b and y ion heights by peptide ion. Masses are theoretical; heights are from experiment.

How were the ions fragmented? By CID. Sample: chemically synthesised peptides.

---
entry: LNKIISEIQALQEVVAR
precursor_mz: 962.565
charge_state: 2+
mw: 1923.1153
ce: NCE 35
mz_array: [345.224,356.229,443.261,444.293,456.282,469.313,563.833,573.336,582.397,669.429,676.401,701.394,728.412,740.922,784.954,798.472,814.478,839.991,849.001,875.509,885.515,906.023,911.556,1013.574,1039.615,1110.652,1126.658,1223.736,1255.700,1342.733,1351.794,1455.817,1480.837,1568.901,1579.905,1678.974,1696.996,1750.011]
intensity_array: [9,8,2,11,3,32,1,21,33,8,1,39,1,1,2,24,37,4,37,2,56,9,38,77,24,20,57,22,27,100,14,78,8,25,14,12,1,7]
assignment: ["y3","b3","y8^2+","y4","b8^2+","b4","y10^2+","y5","b5","b6","b12^2+","y6","y13^2+","b13^2+","y14^2+","b7","y7","b15^2+","y15^2+","b16^2+","y8","y16^2+","b8","y9","b9","b10","y10","b11","y11","y12","b12","y13","b13","y14","b14","b15","y15","b16"]

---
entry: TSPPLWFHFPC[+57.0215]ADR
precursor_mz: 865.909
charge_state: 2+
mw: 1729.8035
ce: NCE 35
mz_array: [618.266,682.356,723.343,765.335,771.869,778.853,815.385,829.424,902.394,966.483,1049.462,1113.552,1235.542,1445.678,1556.699]
intensity_array: [10,2,3,7,100,1,3,3,8,3,8,5,4,2,1]
assignment: ["y5","b6","y11^2+","y6","y12^2+","b13^2+","y13^2+","b7","y7","b8","y8","b9","y9","y11","b13"]

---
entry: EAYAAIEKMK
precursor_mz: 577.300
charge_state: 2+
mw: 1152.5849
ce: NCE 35
mz_array: [201.087,278.153,324.691,360.210,364.150,395.728,406.248,435.187,438.727,477.260,506.225,512.778,535.291,619.309,648.375,719.412,748.351,790.449,876.446,953.512,1007.487,1024.550]
intensity_array: [11,15,2,3,15,13,31,9,2,67,16,38,54,10,74,100,16,73,6,45,30,3]
assignment: ["b2","y2","y5^2+","y6^2+","b3","y7^2+","y3","b4","b8^2+","y8^2+","b5","y9^2+","y4","b6","y5","y6","b7","y7","b8","y8","b9","y9"]

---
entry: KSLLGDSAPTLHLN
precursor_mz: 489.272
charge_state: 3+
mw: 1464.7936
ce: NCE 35
mz_array: [246.145,329.218,347.698,351.195,383.204,386.714,426.732,435.240,442.302,496.288,542.306,597.336,610.835,614.351,667.377,694.388,701.383,772.420]
intensity_array: [1,1,100,7,4,35,2,4,4,3,1,5,2,6,7,64,25,63]
assignment: ["y2","b3","y6^2+","b7^2+","y3","b8^2+","y8^2+","b9^2+","b4","y4","b11^2+","y5","b12^2+","b6","b13^2+","y6","b7","b8"]

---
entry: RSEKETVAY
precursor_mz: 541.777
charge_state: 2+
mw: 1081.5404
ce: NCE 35
mz_array: [182.081,244.140,251.143,253.118,315.664,352.187,366.188,373.183,415.722,420.211,451.241,453.234,501.278,582.277,630.321,710.372,731.368,830.437,901.474,926.447]
intensity_array: [31,9,1,53,15,6,14,32,73,44,81,6,46,1,69,5,24,100,17,5]
assignment: ["y1","b2","b4^2+","y2","b5^2+","y3","b6^2+","b3","b7^2+","y7^2+","b8^2+","y4","b4","y5","b5","y6","b6","b7","b8","y8"]

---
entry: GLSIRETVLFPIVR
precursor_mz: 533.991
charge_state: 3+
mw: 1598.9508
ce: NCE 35
mz_array: [175.119,242.666,258.145,274.187,316.200,328.690,371.229,372.742,379.214,387.271,422.276,428.748,472.800,484.324,485.290,527.330,558.824,607.351,615.372,631.393,656.373,663.893,671.914,713.427,715.430,744.477,757.420,771.972,843.545,856.489,969.573,1116.641]
intensity_array: [2,31,1,2,25,1,3,10,4,8,2,31,10,100,83,16,78,4,4,44,1,3,3,2,18,41,1,2,1,16,12,4]
assignment: ["y1","y4^2+","b3","y2","y5^2+","b6^2+","b4","y6^2+","b7^2+","y3","y7^2+","b8^2+","y8^2+","y4","b9^2+","b5","b10^2+","b11^2+","y10^2+","y5","b6","b12^2+","y11^2+","b13^2+","y12^2+","y6","b7","y13^2+","y7","b8","b9","b10"]

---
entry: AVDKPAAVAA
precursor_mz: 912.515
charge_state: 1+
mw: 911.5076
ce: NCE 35
mz_array: [414.235,499.287,511.287,582.325,627.382,653.362,742.409,752.430,823.467,841.478]
intensity_array: [3,18,2,28,11,32,5,100,64,1]
assignment: ["b4","y6","b5","b6","y7","b7","y8","b8","b9","y9"]

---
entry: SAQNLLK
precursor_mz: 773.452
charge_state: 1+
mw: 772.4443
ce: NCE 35
mz_array: [260.197,287.135,373.281,401.178,487.324,514.262,615.382,627.346,686.420]
intensity_array: [5,4,15,20,23,100,16,42,4]
assignment: ["y2","b3","y3","b4","y4","b5","y5","b6","y6"]

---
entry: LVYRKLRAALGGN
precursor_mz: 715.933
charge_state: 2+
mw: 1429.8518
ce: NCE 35
mz_array: [213.160,247.104,360.188,376.223,431.225,465.306,500.824,502.262,528.325,532.324,536.343,592.885,609.857,621.396,649.906,658.363,659.391,660.419,771.447,773.503,899.542,929.604,1055.643,1071.679,1184.763,1298.806]
intensity_array: [2,1,3,1,1,6,5,3,8,11,6,18,9,5,52,100,46,6,7,3,17,4,5,2,12,1]
assignment: ["b2","y3","y4","b3","y5","b7^2+","b8^2+","y6","y10^2+","b4","b9^2+","b10^2+","y11^2+","b11^2+","b12^2+","y7","y12^2+","b5","y8","b6","y9","b7","y10","b9","b10","b12"]

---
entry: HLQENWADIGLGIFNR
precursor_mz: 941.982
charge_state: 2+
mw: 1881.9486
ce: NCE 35
mz_array: [289.162,379.209,436.230,508.251,549.314,606.336,622.294,719.420,776.441,808.374,816.910,873.452,879.411,889.525,994.438,1004.552,1075.589,1107.522,1164.543,1261.669,1277.627,1334.649,1375.712,1447.733,1504.754,1594.801,1632.813,1708.844,1745.897]
intensity_array: [1,3,15,11,5,35,11,13,79,27,1,6,19,100,69,35,47,44,7,26,18,5,26,13,27,3,42,3,4]
assignment: ["y2","b3","y3","b4","y4","y5","b5","y6","y7","b6","y14^2+","y15^2+","b7","y8","b8","y9","y10","b9","b10","y11","b11","b12","y12","b13","y13","b14","y14","b15","y15"]

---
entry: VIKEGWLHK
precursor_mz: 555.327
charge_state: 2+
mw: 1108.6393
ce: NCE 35
mz_array: [213.160,284.172,341.255,385.203,397.256,449.251,470.297,482.274,505.793,527.319,583.335,640.357,713.398,769.399,826.482,897.494,963.541]
intensity_array: [8,5,4,3,5,100,15,6,26,6,4,27,4,47,7,47,17]
assignment: ["b2","y2","b3","y6^2+","y3","y7^2+","b4","b8^2+","y8^2+","b5","y4","y5","b6","y6","b7","y7","b8"]

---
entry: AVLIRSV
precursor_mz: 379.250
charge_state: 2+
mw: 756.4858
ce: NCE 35
mz_array: [118.086,171.113,205.118,277.195,284.197,294.197,320.711,343.732,361.219,397.281,474.303,553.382,587.388,640.414]
intensity_array: [2,33,3,1,13,20,6,6,52,7,23,4,100,6]
assignment: ["y1","b2","y2","b5^2+","b3","y5^2+","b6^2+","y6^2+","y3","b4","y4","b5","y5","b6"]